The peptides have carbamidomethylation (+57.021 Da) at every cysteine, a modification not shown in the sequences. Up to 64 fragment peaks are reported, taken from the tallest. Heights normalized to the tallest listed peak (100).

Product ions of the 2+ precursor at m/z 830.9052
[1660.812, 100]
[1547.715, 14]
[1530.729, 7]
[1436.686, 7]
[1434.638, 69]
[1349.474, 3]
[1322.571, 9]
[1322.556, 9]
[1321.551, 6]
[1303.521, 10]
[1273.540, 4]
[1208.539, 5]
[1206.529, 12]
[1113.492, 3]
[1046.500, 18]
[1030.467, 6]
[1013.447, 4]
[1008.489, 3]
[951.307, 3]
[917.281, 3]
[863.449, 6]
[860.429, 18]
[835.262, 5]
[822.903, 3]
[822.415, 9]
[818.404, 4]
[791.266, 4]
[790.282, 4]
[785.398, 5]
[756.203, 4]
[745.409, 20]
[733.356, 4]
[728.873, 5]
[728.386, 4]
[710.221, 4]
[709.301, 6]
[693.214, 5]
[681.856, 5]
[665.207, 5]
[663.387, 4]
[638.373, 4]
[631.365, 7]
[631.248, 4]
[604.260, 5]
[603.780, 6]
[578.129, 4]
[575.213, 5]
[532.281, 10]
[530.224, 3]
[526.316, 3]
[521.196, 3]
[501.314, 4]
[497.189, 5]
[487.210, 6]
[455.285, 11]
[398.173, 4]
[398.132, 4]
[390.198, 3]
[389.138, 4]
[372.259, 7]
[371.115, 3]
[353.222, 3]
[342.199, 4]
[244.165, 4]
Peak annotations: [(1660.812, "prec"), (1434.638, "y12"), (745.409, "y6"), (1046.500, "y9"), (860.429, "y7"), (1547.715, "y13"), (1206.529, "y10"), (455.285, "b4"), (1303.521, "y11-H2O"), (532.281, "y4"), (1322.556, "y11 isotope"), (631.365, "y5"), (372.259, "y3"), (1321.551, "y11"), (1030.467, "b9"), (709.301, "y12-NH3++"), (244.165, "y2"), (728.386, "y6-NH3")]
Interpretation: ILLDCGEDNVCKPK (near certain, 99%)
Precursor error: -0.1 ppm; Intensity explained: 62%; Protein match: Integrin alpha-V (ITGAV, P06756); Specificity: one end was not made by the enzyme

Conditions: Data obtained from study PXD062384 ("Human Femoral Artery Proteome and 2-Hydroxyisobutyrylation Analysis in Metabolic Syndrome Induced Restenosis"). The biological source of the sample is Homo sapiens. Cleaved with trypsin. Acquisition was done on timsTOF Pro. Fragment peaks have been charge-reduced to 1+ wherever their charge could be determined.